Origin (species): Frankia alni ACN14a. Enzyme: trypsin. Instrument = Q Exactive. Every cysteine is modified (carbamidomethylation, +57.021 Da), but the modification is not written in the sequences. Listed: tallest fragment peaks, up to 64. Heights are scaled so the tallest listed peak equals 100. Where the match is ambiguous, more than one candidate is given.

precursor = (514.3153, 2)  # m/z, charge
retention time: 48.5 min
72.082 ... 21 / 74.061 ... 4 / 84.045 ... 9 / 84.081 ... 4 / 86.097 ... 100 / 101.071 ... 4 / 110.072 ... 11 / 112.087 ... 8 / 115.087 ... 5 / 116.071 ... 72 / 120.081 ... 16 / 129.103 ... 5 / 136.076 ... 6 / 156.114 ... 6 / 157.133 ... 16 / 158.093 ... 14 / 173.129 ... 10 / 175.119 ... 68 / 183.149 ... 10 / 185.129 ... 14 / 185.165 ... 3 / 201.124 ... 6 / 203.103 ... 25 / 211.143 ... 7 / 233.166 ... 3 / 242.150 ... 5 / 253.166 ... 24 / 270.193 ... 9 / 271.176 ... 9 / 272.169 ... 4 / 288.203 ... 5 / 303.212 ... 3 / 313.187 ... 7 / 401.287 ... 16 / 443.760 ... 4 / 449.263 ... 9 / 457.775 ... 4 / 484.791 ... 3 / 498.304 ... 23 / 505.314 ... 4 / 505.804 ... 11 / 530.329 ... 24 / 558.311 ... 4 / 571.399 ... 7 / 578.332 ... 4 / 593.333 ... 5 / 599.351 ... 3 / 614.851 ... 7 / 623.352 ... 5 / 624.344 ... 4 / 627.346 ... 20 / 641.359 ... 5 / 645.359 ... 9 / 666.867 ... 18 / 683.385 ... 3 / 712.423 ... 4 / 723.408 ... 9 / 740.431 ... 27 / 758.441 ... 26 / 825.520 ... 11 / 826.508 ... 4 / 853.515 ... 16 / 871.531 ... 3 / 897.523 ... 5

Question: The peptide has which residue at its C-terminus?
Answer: Arginine, R.

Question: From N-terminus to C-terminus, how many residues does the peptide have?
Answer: 8 residues.

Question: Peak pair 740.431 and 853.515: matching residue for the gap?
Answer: The step is 113.084; leucine or isoleucine (L/I) has residue mass 113.084 and matches it.

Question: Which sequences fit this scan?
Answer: LRLDELLR
Confidence: almost certain

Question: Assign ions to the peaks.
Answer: 86.097 imm L/I, 175.119 y1, 740.431 b6, 758.441 y6, 530.329 y4, 253.166 b2-NH3, 498.304 b4, 627.346 b5, 853.515 b7, 401.287 y3, 158.093 y1-NH3, 825.520 a7, 505.804 p-NH3++, 645.359 y5, 270.193 b2, 271.176 y2-NH3, 84.045 imm E-H2O, 723.408 b6-NH3, 449.263 y7-NH3++, 112.087 imm R-NH3, 897.523 y7-NH3, 288.203 y2, 505.314 p-H2O++, 457.775 y7++, 599.351 a5